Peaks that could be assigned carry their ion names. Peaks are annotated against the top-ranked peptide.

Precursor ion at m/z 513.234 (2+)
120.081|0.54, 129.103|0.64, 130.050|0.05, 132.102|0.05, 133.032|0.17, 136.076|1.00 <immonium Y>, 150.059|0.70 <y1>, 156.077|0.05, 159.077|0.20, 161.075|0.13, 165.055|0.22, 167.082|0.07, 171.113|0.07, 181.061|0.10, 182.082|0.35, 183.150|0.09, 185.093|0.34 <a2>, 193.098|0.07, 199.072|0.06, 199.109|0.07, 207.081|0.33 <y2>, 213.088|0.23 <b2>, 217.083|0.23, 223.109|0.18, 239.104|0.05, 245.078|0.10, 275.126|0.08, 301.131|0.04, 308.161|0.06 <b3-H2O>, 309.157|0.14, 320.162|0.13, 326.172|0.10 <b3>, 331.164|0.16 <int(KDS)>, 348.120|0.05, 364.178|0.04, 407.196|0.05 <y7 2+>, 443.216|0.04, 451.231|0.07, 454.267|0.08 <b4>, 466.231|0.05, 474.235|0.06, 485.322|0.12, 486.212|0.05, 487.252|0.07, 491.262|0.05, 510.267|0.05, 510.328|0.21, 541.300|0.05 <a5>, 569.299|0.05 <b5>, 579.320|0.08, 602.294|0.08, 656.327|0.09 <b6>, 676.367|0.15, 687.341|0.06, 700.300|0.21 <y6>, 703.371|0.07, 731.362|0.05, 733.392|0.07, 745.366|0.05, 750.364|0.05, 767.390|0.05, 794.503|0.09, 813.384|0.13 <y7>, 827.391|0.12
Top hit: DPLKDSYGM - 0.99
Modifications: none | Elemental formula: C44H68N10O16S | Bond coverage: 7 of 8 | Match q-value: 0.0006 | Source protein: Microtubule-associated protein 4 (MAP4, P27816) | Residues: 170-178 | Taxon: Homo sapiens | Neutral mass: 1024.453 Da

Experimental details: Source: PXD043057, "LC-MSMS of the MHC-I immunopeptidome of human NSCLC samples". Organism of origin: Homo sapiens. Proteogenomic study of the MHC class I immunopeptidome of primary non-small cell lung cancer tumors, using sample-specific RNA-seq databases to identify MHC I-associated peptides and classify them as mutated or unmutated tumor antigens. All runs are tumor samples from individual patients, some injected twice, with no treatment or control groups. The sample: material: lung tumor tissue; clinical group: non-small cell lung carcinoma; extract: MHC class I immunoprecipitation (W6/32), eluted peptides. Keep in mind that nobody digested this sample with a protease before measuring it. The peptides were measured on orbitrap.